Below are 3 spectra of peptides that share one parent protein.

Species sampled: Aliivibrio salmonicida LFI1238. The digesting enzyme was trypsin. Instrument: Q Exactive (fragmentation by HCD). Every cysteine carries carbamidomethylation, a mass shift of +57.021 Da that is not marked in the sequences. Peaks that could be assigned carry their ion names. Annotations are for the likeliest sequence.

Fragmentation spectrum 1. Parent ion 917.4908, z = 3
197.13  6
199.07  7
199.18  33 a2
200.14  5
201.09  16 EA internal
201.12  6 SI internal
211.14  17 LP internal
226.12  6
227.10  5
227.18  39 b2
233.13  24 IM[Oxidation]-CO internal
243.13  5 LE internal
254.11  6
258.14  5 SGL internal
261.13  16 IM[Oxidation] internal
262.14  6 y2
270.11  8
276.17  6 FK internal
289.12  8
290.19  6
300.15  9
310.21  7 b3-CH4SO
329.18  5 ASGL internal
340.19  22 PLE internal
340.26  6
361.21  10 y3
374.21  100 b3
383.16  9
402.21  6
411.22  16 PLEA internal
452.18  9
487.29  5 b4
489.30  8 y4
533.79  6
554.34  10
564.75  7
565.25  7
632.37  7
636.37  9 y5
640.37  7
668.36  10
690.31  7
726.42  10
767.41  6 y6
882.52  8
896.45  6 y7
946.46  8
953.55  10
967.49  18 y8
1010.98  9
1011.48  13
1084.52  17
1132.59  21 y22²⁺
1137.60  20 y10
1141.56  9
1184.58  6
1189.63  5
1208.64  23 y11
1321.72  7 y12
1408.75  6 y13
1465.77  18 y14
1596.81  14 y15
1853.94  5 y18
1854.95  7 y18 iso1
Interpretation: IIM[Oxidation]LPLEASGLMGSIAGIAEMFKVDK, very high, 99%

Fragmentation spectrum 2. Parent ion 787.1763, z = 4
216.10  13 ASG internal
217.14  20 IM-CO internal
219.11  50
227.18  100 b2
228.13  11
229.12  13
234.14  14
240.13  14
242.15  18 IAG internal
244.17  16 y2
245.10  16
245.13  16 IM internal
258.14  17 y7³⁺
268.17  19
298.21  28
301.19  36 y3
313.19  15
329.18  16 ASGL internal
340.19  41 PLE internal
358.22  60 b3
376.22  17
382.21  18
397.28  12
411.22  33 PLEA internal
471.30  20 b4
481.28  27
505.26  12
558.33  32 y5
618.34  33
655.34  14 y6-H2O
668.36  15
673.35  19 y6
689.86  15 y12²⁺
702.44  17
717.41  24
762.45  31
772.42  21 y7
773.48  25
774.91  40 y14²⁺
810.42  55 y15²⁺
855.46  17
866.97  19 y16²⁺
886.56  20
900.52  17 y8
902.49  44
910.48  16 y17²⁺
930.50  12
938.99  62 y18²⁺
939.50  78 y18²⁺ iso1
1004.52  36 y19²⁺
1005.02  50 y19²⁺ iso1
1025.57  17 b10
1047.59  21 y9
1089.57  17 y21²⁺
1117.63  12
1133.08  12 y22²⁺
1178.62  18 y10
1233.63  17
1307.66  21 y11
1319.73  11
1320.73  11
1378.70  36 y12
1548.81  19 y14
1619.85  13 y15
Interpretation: IIMLPLEASGLMGSIAGIAEMFKVDKEGPK, very high, 99%
Likely interfering peptide: FALPAVNVVNTDTINAVLEAASK/3 at m/z 786.43, with 219.11 [b2], 234.14 [y2], 376.22 [y4], 505.26 [y5], 618.34 [y6], 717.41 [y7], 902.49 [y9]

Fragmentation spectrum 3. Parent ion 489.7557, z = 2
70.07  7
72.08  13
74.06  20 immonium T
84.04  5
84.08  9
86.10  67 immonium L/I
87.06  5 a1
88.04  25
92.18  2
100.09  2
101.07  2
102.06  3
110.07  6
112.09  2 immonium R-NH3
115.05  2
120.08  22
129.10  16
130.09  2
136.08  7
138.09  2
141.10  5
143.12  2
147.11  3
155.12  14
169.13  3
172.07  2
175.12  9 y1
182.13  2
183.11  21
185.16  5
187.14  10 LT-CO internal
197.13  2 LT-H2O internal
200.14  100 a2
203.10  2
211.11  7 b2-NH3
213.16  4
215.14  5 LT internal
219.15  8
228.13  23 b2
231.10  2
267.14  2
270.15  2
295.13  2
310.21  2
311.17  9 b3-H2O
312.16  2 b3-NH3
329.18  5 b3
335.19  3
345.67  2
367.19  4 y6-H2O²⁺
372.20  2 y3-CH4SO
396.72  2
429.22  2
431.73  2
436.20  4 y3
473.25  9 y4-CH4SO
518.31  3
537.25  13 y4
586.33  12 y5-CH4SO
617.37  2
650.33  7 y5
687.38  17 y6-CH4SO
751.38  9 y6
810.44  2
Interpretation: NLTLTNM[Oxidation]R, very high, 99%

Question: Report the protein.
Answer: Protein QmcA (VSAL_II0280, B6EQQ6).

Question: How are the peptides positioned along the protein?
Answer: NLTLTNMR (114-121), IIMLPLEASGLMGSIAGIAEMFKVDK (278-303), IIMLPLEASGLMGSIAGIAEMFKVDKEGPK (278-307).

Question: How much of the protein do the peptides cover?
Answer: In residues: 38 of 307, or 12%.